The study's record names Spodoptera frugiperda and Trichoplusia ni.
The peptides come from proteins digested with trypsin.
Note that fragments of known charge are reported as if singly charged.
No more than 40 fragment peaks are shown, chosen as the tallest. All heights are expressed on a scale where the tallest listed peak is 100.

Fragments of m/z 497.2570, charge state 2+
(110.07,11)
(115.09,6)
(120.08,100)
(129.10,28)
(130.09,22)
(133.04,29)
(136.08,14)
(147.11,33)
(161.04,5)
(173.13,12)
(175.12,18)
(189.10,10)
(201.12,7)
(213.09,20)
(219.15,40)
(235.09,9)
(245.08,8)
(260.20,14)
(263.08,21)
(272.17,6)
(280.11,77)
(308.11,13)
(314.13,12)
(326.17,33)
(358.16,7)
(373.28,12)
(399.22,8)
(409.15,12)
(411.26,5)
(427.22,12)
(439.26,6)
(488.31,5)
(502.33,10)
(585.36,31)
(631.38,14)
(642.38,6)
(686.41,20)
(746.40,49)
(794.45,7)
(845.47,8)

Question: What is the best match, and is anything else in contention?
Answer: C[Carbamidomethyl]FTPDLLK, firm

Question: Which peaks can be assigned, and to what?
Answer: 120.08 -> Imm-F, 280.11 -> a2, 326.17 -> internal PDL, 147.11 -> y1, 585.36 -> y5, 133.04 -> a1, 129.10 -> y1-H2O, 130.09 -> y1-NH3, 213.09 -> internal PD, 686.41 -> y6, 260.20 -> y2, 308.11 -> b2, 373.28 -> y3, 314.13 -> internal TPD, 409.15 -> b3, 427.22 -> internal TPDL, 439.26 -> internal PDLL, 488.31 -> y4

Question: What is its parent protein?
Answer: GATOR complex protein MIOS (LOC118269197, A0A9R0D4W1, Spodoptera frugiperda), residues 702 to 709 (other genes whose proteins hold it: 1).

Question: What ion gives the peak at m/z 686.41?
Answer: The ion at m/z 686.41 is y6, corresponding to the last 6 residues (TPDLLK), charge 1+.

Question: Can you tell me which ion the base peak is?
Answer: m/z 120.08 = Imm-F; the immonium ion of phenylalanine.